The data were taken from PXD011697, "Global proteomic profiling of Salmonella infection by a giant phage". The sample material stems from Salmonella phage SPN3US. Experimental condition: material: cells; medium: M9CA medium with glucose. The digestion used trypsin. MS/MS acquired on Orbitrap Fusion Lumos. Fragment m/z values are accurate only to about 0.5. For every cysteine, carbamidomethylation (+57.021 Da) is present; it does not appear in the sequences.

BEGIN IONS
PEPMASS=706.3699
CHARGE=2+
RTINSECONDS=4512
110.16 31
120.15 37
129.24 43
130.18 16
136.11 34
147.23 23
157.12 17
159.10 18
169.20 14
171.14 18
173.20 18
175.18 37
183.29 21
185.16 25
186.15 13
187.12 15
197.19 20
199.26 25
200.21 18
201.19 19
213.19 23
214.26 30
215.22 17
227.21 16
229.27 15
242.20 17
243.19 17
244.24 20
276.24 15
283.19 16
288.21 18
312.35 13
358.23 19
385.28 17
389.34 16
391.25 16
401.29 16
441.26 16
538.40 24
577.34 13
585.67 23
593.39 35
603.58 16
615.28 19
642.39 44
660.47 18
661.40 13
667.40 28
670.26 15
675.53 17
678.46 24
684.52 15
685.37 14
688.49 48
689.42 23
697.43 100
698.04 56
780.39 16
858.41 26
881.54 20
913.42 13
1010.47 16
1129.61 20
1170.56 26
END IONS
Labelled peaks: y1 +R = 175.18, y2 +I = 288.21, y3 +L = 401.29, y4 +H = 538.40, y5 +E = 667.40, y6 +L = 780.39, y7 +T = 881.54, y7^2 = 441.26, y8 +E = 1010.47, y9 +C = 1170.56, y10^2 +L = 642.39, b2 +QL = 242.20, y1-H2O = 157.12, b3-NH3 = 385.28, b5-NH3 = 615.28, a2 = 214.26, parent-H2O^2 = 697.43, imm H = 110.16
Top hit: QLCETLEHLIR (0.99)
Modifications: only the fixed ones | Formula: C60H102N18O19S | Calculated monoisotopic mass: 1410.7289 Da | Bond coverage: 10 of 10